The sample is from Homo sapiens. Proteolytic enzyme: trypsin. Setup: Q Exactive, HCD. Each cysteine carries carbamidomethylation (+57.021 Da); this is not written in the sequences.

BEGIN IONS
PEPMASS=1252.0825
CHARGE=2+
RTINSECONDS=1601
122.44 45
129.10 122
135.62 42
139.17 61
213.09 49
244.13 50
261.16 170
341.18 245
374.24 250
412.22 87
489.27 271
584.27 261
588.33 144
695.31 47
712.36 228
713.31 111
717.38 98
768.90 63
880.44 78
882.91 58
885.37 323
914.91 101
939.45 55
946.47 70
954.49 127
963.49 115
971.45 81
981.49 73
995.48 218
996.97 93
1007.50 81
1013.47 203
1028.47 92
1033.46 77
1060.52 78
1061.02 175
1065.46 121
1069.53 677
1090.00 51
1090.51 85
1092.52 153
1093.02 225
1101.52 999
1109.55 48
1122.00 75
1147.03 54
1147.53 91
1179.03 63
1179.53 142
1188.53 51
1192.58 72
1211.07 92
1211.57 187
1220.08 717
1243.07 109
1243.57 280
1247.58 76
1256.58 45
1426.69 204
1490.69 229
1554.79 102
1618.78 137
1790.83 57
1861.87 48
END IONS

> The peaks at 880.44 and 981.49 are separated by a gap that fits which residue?
Spacing 101.05 -> threonine (T), residue mass 101.05.

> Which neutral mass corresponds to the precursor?
First m/z − 1.00728, then × 2: 2502.150 Da.

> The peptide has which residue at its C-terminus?
It is lysine (K).

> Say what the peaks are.
y19(2+) (1101.52); p-64(2+) (1220.08); y19-64(2+) (1069.53); b8 (885.37); p-17(2+) (1243.57); y4 (489.27); int PDKAGD (584.27); y3 (374.24); int PDK (341.18); y12 (1490.69); y19-17(2+) (1093.02); y17(2+) (995.48); y12-64 (1426.69); b9 (1013.47); y2 (261.16); y5 (588.33); b20(2+)+i (1179.53); y13 (1618.78); y1-18 (129.10); b18(2+) (1065.46); y17-64(2+) (963.49); p-18(2+) (1243.07); y13-64 (1554.79); y6 (717.38); int PDKA (412.22); y7 (880.44); b11 (1247.58); b19(2+) (1122.00); y8 (981.49); y10-64 (1192.58); b20(2+) (1179.03); y15 (1790.83); y2-17 (244.13); int DP (213.09); y9 (1109.55); y16 (1861.87); b6-18 (695.31); y10 (1256.58)

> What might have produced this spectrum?
- WDPDKAGDKPHM(ox)QTYEVDLNK (0.99)

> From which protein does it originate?
Succinate dehydrogenase [ubiquinone] iron-sulfur subunit, mitochondrial (SDHB, P21912), residues 47 to 67.

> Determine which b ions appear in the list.
b8, b9, b11, b18, b19 and b20.